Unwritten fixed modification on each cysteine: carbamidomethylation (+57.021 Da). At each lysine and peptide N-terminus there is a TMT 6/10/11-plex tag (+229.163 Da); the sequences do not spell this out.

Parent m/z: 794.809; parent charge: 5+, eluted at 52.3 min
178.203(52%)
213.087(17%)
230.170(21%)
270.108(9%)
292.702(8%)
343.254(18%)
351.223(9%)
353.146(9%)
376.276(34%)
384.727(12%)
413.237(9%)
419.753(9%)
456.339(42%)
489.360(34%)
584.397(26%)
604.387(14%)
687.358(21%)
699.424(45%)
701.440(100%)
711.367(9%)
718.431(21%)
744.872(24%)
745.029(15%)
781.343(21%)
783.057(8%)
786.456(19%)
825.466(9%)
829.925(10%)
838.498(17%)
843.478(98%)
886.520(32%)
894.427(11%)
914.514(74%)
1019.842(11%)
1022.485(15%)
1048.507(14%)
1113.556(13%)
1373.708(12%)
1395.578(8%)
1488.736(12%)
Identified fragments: 213.087 -> PD internal, 230.170 -> tag ion, 270.108 -> PDG internal, 343.254 -> b1, 351.223 -> y4++, 376.276 -> y1, 419.753 -> y5++, 456.339 -> b2, 489.360 -> y2, 584.397 -> b3, 604.387 -> y3, 687.358 -> y9++, 699.424 -> b4, 701.440 -> y4, 744.872 -> y10++, 745.029 -> y17+++, 786.456 -> b5, 825.466 -> b6-H2O, 829.925 -> y12++, 838.498 -> y5, 843.478 -> b6, 886.520 -> a7, 914.514 -> b7, 1048.507 -> y16++, 1113.556 -> y7, 1373.708 -> y9, 1488.736 -> y10
Putative peptide: LLQDSGAPDGTLNIIHGQHDAVN(+0.98)FICDHPDIK
Est. probability: 0.99
Modified residues: deamidation on N23
Intensity explained: 79%
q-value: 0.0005
Precursor neutral mass: 3969.009 Da
Residues whose order the peaks leave open: P8-I15, G17-D20, A21-V22, F24-I25, C26-D27

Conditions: Biological source: Mus musculus. Study of how liver-specific loss of the biotin ligase Hlcs, which removes all biotin-dependent carboxylation, changes the liver proteome. Livers of 24 h fasted Hlcs floxed mice injected with eGFP (control) or iCre virus were pooled in one TMT 10-plex set and fractionated into 24 fractions. Experimental condition: run type: fraction series; material: liver; genotype: Hlcs floxed; time: 24 h fasted; tmt mix: eGFP-injected control and iCre-injected Hlcs liver knockout; fraction: 1. The peptides come from proteins digested with trypsin. Recorded with HCD fragmentation (instrument: Orbitrap Fusion Lumos).